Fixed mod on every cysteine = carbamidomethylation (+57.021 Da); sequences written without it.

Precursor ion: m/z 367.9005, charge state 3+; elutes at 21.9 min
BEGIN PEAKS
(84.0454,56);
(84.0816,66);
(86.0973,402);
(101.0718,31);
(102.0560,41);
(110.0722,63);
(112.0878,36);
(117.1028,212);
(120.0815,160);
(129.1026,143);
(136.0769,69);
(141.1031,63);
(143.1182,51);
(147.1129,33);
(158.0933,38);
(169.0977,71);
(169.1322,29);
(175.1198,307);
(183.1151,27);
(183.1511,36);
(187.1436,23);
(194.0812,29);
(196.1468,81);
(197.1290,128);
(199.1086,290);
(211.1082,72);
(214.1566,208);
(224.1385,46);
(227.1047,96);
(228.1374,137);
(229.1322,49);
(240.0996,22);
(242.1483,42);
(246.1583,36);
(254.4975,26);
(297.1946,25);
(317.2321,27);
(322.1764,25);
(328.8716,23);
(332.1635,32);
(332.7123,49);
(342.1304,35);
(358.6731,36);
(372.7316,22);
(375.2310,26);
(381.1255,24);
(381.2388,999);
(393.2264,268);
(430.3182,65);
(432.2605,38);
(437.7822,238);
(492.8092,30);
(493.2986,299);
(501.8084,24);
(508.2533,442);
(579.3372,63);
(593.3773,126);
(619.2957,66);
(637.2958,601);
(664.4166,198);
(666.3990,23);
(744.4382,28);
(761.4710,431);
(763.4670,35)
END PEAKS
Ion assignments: {"y1": 175.12, "y2": 317.23, "y3": 430.32, "y4": 593.38, "y4²⁺": 297.19, "y5": 664.42, "y5²⁺": 332.71, "y6": 761.47, "y6²⁺": 381.24, "y6³⁺": 254.50, "y7²⁺": 437.78, "y8²⁺": 501.81, "b2": 228.14, "y1-NH3": 158.09, "y6-NH3": 744.44, "y6-NH3²⁺": 372.73, "y8-NH3²⁺": 493.30, "b2-NH3": 211.11, "internal-PA-CO": 141.10, "internal-PA": 169.10, "internal-PAY": 332.16, "immonium Q-NH3": 84.05, "immonium L/I": 86.10, "immonium Q": 101.07, "immonium R-NH3": 112.09, "immonium Y": 136.08}
Putative peptide: VQLPAYLK(me)R
Confidence in the match: 90%
Next best: n/a
PTMs: methylation on K8
Elemental formula: C52H88N14O12
Theoretical neutral mass: 1100.6706 Da
Share of listed intensity explained: 51%
Protein: CDGSH iron-sulfur domain-containing protein 2 (CISD2, Q8N5K1)
Protein's organism: Homo sapiens
Precursor neutral mass: 1100.680 Da
Stretches of unproven order: none

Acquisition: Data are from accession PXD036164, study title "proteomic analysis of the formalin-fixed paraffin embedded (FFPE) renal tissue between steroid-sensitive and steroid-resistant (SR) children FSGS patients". The sample derives from Homo sapiens. Sample details: material: kidney biopsy, formalin-fixed paraffin-embedded; clinical group: focal segmental glomerulosclerosis (children). The peptides come from proteins digested with trypsin. Instrument: Q Exactive HF; fragmentation: HCD.